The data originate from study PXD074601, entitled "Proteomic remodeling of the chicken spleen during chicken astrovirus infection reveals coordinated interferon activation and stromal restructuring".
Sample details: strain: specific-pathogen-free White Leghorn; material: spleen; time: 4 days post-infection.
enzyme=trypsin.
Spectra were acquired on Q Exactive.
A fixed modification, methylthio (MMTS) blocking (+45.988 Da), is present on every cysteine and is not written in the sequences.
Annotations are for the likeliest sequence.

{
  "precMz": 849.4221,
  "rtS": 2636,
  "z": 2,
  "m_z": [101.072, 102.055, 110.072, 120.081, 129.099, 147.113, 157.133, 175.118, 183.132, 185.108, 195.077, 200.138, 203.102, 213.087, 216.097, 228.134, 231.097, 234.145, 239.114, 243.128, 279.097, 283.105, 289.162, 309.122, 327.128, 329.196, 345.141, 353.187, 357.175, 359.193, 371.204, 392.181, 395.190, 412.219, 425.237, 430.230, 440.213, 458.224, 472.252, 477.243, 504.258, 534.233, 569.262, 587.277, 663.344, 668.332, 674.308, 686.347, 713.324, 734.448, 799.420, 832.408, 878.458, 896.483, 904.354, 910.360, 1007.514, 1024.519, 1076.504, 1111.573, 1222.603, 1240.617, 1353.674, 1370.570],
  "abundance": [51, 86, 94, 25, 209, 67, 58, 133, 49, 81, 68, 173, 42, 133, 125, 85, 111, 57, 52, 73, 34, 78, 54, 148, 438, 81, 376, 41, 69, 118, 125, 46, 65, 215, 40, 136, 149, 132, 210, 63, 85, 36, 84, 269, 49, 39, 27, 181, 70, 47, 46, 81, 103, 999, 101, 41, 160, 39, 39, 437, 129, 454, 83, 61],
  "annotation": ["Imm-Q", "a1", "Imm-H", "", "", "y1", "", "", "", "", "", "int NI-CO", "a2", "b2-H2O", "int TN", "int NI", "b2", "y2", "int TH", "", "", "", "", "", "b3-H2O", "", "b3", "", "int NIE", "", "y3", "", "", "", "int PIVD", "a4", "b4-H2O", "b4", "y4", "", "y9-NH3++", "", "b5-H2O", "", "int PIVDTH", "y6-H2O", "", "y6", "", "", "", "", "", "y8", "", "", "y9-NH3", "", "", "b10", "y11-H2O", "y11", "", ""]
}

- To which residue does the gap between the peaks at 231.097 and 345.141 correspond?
  The distance between the peaks is 114.044, which fits the residue mass of asparagine (N), 114.043.

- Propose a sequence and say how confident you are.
  ETNIESQPIVDTHSK [0.99]

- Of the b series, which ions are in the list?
  b2, b3, b4 and b10.